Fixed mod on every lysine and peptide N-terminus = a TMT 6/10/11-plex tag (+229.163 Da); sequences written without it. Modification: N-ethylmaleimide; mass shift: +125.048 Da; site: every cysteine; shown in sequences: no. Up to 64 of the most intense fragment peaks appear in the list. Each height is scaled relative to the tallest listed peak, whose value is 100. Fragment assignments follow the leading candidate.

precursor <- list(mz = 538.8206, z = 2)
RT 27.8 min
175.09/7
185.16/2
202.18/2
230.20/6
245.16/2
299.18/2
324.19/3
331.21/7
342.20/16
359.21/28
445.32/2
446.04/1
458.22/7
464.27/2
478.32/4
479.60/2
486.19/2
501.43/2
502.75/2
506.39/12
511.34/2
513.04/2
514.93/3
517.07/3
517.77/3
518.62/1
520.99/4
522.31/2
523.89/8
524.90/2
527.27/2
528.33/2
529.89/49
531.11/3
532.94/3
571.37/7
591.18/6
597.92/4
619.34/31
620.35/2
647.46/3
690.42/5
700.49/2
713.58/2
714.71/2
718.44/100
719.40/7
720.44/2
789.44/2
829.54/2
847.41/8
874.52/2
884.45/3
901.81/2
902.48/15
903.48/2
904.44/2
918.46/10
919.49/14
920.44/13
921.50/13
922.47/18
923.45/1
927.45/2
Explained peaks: 718.44 = y6; 529.89 = precursor-H2O^2+; 619.34 = b3; 359.21 = y3 or b1; 342.20 = y3-NH3; 902.48 = b6; 506.39 = b2; 719.40 = y6 13C; 175.09 = y1; 331.21 = a1; 571.37 = y5; 458.22 = y4; 690.42 = a4; 478.32 = a2; 884.45 = b6-H2O; 874.52 = a6; 620.35 = b3 13C; 903.48 = b6 13C
Best hit: EFLVPSR
Probability: 0.98
Matched intensity: 63%
Precursor neutral mass: 1075.627 Da

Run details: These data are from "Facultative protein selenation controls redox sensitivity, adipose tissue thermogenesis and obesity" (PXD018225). Origin (species): Mus musculus. Digestion was done with trypsin. For these measurements the instrument was LTQ Orbitrap Velos and fragmentation was done by CID. The fragment scans are low resolution (about ±0.5 m/z).